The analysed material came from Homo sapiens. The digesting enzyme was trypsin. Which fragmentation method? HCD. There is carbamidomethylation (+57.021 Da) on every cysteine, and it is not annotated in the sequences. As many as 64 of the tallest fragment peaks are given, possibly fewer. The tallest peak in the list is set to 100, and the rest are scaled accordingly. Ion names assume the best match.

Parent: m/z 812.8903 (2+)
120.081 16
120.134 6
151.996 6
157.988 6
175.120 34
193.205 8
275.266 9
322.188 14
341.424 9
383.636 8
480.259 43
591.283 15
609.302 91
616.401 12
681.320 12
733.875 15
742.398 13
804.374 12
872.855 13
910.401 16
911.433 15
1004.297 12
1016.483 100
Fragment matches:
ion	m/z
b8	1016.483
y5	609.302
y4	480.259
y1	175.120
y7	910.401
imm(F)	120.081
y2	322.188
parent-NH3^2	804.374
Candidate: INETTRWDEASFR
Posterior probability: 0.90
PTMs: none; Elemental formula: C70H105N21O24; Monoisotopic mass: 1623.7641 Da; Mass error: +1.2 ppm; Cleavages seen: 5 of 12; Protein match: Kinesin-like protein KIF16B (KIF16B, Q96L93); Protein positions: 133-145; Taxon: Homo sapiens; Order not fixed by the main ion series: I1-R6, W7-D8, A10-S11